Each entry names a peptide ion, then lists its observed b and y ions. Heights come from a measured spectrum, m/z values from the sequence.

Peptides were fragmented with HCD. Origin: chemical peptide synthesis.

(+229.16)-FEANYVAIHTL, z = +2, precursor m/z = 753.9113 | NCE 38
132.102 | 10 (y1)
233.150 | 70 (y2)
370.208 | 280 (y3)
377.239 | 100 (b1)
483.293 | 20 (y4)
506.281 | 160 (b2)
554.330 | 20 (y5)
577.318 | 110 (b3)
637.840 | 40 (b9^2)
688.364 | 60 (b10^2)
691.361 | 740 (b4)
854.425 | 910 (b5)
953.493 | 590 (b6)
1024.530 | 1000 (b7)
1137.614 | 290 (b8)

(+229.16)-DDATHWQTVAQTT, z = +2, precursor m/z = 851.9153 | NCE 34
120.066 | 52 (y1)
221.113 | 52 (y2)
345.197 | 69 (b1)
349.172 | 34 (y3)
460.224 | 259 (b2)
478.227 | 552 (b6^2)
531.261 | 155 (b3)
542.256 | 1000 (b7^2)
592.780 | 500 (b8^2)
632.309 | 621 (b4)
642.315 | 155 (b9^2)
677.833 | 172 (b10^2)
741.862 | 34 (b11^2)
769.368 | 793 (b5)
955.447 | 121 (b6)
1083.506 | 52 (b7)
1184.553 | 17 (b8)
1283.622 | 17 (b9)

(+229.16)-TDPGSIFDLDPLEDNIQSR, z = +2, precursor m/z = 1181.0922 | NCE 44
175.119 | 220 (y1)
262.151 | 80 (y2)
331.218 | 230 (b1)
390.210 | 60 (y3)
446.245 | 1000 (b2)
503.294 | 50 (y4)
543.298 | 30 (b3)
600.319 | 170 (b4)
617.337 | 440 (y5)
687.351 | 150 (b5)
732.363 | 100 (y6)
800.435 | 60 (b6)
861.406 | 20 (y7)
947.504 | 30 (b7)
1062.531 | 80 (b8)
1071.543 | 460 (y9)
1186.570 | 10 (y10)
1290.641 | 40 (b10)
1299.654 | 20 (y11)

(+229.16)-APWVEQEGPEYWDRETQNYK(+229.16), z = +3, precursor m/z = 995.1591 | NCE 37
301.207 | 1000 (b1)
376.276 | 290 (y1)
398.260 | 70 (b2)
539.339 | 150 (y2)
584.339 | 490 (b3)
641.833 | 20 (y8^2)
653.382 | 120 (y3)
683.408 | 170 (b4)
734.873 | 30 (y9^2)
781.441 | 60 (y4)
812.450 | 170 (b5)
816.404 | 130 (y10^2)
882.488 | 110 (y5)
929.452 | 60 (y12^2)
940.509 | 80 (b6)
957.963 | 220 (y13^2)
1011.531 | 80 (y6)
1022.484 | 60 (y14^2)
1069.552 | 110 (b7)
1086.513 | 70 (y15^2)
1126.573 | 60 (b8)
1151.035 | 90 (y16^2)
1167.632 | 70 (y7)
1293.609 | 30 (y18^2)
1342.135 | 150 (y19^2)
1352.668 | 20 (b10)

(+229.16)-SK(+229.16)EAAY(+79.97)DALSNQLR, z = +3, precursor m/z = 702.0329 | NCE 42
175.119 | 800 (y1)
288.203 | 190 (y2)
317.202 | 190 (b1)
337.734 | 150 (b2^2)
402.255 | 680 (b3^2)
416.262 | 50 (y3)
437.774 | 410 (b4^2)
473.292 | 340 (b5^2)
530.305 | 150 (y4)
594.807 | 140 (b6^2)
617.337 | 320 (y5)
652.320 | 1000 (b7^2)
674.460 | 70 (b2)
687.839 | 580 (b8^2)
730.421 | 200 (y6)
744.381 | 90 (b9^2)
801.458 | 610 (y7)
844.918 | 50 (b11^2)
874.540 | 30 (b4)
916.485 | 210 (y8)
1159.514 | 40 (y9)
1230.551 | 40 (y10)
1301.589 | 60 (y11)